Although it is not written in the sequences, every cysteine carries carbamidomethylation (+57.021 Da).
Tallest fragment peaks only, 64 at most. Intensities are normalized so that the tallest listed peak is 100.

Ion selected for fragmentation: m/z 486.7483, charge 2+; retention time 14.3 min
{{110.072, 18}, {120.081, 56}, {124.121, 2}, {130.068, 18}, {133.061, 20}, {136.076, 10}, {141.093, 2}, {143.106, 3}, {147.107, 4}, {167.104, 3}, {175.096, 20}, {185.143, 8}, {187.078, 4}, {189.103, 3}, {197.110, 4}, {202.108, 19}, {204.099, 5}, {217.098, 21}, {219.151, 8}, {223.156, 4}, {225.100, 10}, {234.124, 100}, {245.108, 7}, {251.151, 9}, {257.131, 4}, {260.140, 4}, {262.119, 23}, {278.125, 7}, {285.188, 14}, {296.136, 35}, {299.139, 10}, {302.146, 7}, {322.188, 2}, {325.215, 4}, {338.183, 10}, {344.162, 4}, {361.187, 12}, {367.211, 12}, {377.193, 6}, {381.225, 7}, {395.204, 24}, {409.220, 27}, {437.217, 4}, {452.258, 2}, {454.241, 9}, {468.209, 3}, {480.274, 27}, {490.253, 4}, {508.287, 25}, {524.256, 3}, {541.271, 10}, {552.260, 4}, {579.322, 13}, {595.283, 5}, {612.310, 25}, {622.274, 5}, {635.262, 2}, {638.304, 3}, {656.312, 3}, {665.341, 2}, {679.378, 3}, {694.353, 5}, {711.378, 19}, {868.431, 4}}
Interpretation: NFVASHIAN
Confidence in the match: 0.99
Monoisotopic mass: 971.4825 Da
Mass error: -0.4 ppm
Matched intensity: 60%
Bond coverage: 7 of 8
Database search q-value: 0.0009
Protein: Apolipoprotein B-100 (APOB, P04114)
Organism: Homo sapiens
Observed mass: 971.482 Da
Specificity: one end was not made by the enzyme
Marked peaks:
* 110.072 = Imm-H
* 120.081 = Imm-F
* 133.061 = y1
* 204.099 = y2
* 223.156 = int HI-CO
* 225.100 = int SH
* 234.124 = a2
* 251.151 = int HI
* 262.119 = b2
* 278.125 = int ASH-H2O
* 296.136 = int ASH
* 322.188 = int HIA
* 338.183 = int SHI
* 344.162 = b3-NH3
* 361.187 = b3
* 395.204 = int VASH
* 409.220 = int ASHI
* 437.217 = y4-NH3
* 454.241 = y4
* 541.271 = y5
* 595.283 = y6-NH3
* 612.310 = y6
* 638.304 = b6-H2O
* 656.312 = b6
* 694.353 = y7-NH3
* 711.378 = y7

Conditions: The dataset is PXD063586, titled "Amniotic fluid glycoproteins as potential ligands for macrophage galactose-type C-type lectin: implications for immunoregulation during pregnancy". The specimen is from Homo sapiens. Sample conditions: material: amniotic fluid. The proteins had been digested by trypsin. For these measurements the instrument was Orbitrap Exploris 480.